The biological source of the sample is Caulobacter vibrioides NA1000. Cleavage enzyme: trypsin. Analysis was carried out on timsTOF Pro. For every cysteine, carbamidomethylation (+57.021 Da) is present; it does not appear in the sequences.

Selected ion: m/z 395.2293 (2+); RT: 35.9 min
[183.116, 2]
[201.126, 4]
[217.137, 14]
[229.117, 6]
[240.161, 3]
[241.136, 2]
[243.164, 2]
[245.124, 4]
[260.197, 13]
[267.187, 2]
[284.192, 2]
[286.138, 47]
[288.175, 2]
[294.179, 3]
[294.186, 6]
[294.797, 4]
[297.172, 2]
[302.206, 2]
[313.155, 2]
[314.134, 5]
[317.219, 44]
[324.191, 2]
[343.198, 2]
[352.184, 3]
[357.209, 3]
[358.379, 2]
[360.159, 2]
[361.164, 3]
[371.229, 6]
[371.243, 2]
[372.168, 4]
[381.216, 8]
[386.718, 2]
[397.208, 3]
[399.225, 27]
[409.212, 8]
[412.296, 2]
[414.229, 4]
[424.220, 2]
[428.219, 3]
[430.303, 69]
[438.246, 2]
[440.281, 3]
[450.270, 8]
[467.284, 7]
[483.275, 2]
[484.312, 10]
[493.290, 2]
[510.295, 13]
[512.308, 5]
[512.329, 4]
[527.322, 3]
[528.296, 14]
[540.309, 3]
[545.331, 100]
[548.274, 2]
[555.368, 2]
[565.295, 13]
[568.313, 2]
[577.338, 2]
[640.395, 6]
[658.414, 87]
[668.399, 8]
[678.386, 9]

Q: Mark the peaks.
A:
- int. LD-CO, 201.126
- a2, 217.137
- int. LD, 229.117
- y2, 260.197
- int. DLG, 286.138
- y3, 317.219
- b3, 360.159
- precursor-NH3++, 386.718
- int. LDLG, 399.225
- y4, 430.303
- y5-H2O, 527.322
- y5, 545.331
- y6, 658.414

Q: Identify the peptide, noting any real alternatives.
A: MLDLGLK
Confidence: confident

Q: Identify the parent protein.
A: Adenine deaminase (CCNA_03284, B8H3Z4), residues 273 to 279.

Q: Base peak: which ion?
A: mz=545.331; ion=y5; description=the last 5 residues (DLGLK), charge 1+